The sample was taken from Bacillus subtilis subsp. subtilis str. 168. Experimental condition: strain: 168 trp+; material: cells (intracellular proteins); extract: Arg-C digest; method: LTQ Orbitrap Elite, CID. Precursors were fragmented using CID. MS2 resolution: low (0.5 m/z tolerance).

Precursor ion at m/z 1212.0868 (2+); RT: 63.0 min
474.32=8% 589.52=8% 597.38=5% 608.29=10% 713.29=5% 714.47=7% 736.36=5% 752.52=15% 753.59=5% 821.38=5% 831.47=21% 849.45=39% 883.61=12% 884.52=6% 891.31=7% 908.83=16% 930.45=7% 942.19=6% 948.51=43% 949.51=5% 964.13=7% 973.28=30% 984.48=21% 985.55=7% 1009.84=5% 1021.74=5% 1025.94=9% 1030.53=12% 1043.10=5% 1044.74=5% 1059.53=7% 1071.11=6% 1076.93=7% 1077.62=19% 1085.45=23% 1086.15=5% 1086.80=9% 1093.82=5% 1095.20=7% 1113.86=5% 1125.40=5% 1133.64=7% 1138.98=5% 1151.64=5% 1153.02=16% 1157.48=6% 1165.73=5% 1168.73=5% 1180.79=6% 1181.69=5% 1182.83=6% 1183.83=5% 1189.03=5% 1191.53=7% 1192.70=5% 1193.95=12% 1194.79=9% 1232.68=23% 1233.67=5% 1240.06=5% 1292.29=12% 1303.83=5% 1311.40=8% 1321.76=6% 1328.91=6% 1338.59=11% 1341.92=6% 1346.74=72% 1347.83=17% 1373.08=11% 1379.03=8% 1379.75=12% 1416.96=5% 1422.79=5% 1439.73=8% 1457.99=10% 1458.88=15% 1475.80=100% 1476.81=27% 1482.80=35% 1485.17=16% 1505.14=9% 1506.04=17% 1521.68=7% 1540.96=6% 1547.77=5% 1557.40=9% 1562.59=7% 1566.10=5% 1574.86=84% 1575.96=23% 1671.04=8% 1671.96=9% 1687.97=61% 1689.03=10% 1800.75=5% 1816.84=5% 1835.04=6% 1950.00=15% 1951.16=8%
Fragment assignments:
474.32: y4
589.52: y5 +D
752.52: y6 +Y
883.61: y7 +M
984.48: y8 +T
1232.68: y10 +FT
1346.74: y11 +N
1475.80: y12 +E
1574.86: y13 +V
1687.97: y14 +L
908.83: y15^2+ +K
973.28: y16^2+ +E
1030.53: y17^2+ +D
1095.20: y18^2+ +E
1168.73: y19^2+ +F
608.29: b5
736.36: b6 +K
849.45: b7 +L
948.51: b8 +V
1077.62: b9 +E
1191.53: b10 +N
1338.59: b11 +F
1439.73: b12 +T
1671.96: b14 +TM
1835.04: b15 +Y
1950.00: b16 +D
1025.94: b17^2+ +T
831.47: b7-H2O
930.45: b8-H2O
1059.53: b9-H2O
1321.76: b11-NH3
1422.79: b12-NH3
1816.84: b15-H2O
821.38: a7
753.59: y6 M+1
884.52: y7 M+1
949.51: b8 M+1
985.55: y8 M+1
1192.70: b10 M+1
1233.67: y10 M+1
1347.83: y11 M+1
1476.81: y12 M+1
1575.96: y13 M+1
1689.03: y14 M+1
1951.16: b16 M+1
Leading candidate: SFEDEKLVENFTTMYDTILK
P(correct): 99%
Molecular formula: C109H167N23O37S | Explained intensity: 65% | Backbone bonds with an ion: 17 of 19 | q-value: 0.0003 | Protein match: Large ribosomal subunit protein uL1 (rplA, Q06797) | Protein positions: 179-198 | Organism: Bacillus subtilis | Measured neutral mass: 2422.159 Da | Stretches of unproven order: I18-K20